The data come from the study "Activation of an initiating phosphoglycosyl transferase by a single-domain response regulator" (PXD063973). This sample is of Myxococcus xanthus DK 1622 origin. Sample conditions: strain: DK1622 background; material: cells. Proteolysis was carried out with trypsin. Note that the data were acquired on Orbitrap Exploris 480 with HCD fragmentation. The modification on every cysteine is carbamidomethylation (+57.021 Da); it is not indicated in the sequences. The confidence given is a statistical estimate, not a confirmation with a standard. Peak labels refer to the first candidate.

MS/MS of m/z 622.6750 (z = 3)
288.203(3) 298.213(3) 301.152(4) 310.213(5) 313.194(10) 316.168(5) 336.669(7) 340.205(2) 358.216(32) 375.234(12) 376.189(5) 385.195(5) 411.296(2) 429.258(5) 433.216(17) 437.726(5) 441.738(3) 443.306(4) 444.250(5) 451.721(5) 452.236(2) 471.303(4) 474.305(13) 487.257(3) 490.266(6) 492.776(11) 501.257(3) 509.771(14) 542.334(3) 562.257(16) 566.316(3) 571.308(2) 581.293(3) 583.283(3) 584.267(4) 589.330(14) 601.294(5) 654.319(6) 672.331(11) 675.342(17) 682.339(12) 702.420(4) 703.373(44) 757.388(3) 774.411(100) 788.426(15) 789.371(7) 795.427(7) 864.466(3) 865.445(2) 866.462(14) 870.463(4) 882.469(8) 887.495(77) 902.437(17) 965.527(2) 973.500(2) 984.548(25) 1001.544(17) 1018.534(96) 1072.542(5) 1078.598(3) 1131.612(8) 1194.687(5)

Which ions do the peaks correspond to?
376.189 -> y4, 433.216 -> y5 +G, 562.257 -> y6 +E, 675.342 -> y7 +L, 788.426 -> y8 +L, 887.495 -> y9 +V, 444.250 -> y9++, 984.548 -> y10 +P, 492.776 -> y10++, 1194.687 -> y12 +PL, 301.152 -> b3 +QTA, 601.294 -> b6 +TQA, 672.331 -> b7 +A, 882.469 -> b9 +PL, 1078.598 -> b11 +PV, 870.463 -> y9-NH3, 589.330 -> y12-NH3++, 583.283 -> b6-H2O, 584.267 -> b6-NH3, 654.319 -> b7-H2O, 864.466 -> b9-H2O, 865.445 -> b9-NH3, 310.213 -> LPV internal

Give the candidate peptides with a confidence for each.
QTATQAAPLPVLLEGGGSR
How sure: 0.99
Lower-ranked matches: none found
Probable co-eluting peptide: LLMLANDVSLR/2 at m/z 622.85, with 288.203 -> y2, 358.216 -> b3, 375.234 -> y3, 471.303 -> b4, 474.305 -> y4, 542.334 -> b5, 703.373 -> y6, 774.411 -> y7, 1018.534 -> y9, 1131.612 -> y10